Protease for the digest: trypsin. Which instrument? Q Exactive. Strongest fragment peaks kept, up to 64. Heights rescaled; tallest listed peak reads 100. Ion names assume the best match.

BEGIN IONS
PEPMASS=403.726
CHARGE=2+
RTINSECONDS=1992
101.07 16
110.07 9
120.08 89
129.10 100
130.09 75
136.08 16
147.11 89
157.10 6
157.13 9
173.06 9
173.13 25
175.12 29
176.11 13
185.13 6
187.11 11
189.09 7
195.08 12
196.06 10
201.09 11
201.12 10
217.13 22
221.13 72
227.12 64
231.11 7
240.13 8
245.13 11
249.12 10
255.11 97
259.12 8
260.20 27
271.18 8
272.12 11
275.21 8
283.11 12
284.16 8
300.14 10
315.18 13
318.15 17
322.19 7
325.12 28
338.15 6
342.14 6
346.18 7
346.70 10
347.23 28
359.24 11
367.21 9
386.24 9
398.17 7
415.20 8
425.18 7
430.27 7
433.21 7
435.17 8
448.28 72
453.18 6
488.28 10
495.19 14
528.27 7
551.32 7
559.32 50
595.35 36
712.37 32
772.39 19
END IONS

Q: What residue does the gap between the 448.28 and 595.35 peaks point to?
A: The interval measures 147.07 and matches phenylalanine (F), residue mass 147.07.

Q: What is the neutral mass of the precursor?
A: 805.437 Da, i.e. (m/z − 1.00728) × 2.

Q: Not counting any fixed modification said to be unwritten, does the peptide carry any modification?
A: None to report.

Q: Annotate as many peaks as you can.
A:
147.11	y_1
260.20	y_2
347.23	y_3
448.28	y_4
595.35	y_5
346.70	y_6++
129.10	y_1-H2O
130.09	y_1-NH3
430.27	y_4-H2O
195.08	b_2-NH3
342.14	b_3-NH3
346.18	int PFT
433.21	int PFTS
120.08	Imm-F

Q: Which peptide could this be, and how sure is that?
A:
  NPFTSIK [near certain, 99%]

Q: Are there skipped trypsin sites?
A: Count: 0.